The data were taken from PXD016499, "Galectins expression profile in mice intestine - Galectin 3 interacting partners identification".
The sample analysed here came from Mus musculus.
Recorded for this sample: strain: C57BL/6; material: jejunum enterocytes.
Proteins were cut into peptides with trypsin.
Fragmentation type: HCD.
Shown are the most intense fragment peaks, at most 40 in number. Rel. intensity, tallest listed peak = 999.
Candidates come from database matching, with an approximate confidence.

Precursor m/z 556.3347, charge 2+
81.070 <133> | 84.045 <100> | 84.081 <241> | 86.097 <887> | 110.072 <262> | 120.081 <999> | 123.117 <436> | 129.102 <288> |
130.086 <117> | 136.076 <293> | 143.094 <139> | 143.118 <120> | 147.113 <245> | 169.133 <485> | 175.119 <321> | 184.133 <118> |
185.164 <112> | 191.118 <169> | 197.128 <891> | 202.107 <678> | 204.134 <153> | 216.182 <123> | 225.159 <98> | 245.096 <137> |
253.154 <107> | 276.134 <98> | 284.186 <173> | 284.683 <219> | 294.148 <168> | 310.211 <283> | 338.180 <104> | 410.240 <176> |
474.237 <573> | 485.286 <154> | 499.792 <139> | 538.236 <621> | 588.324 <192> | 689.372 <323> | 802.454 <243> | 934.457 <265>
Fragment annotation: y1 175.119, y2 338.180, y4 588.324, y5 689.372, y6 802.454, b2 197.128, b3 310.211, a2 169.133, imm L/I 86.097, imm H 110.072, imm Y 136.076
Candidate: [Delta:H(2)C(2)]-LGILTHLYR
Probability: 25%
Observed mass: 1110.655 Da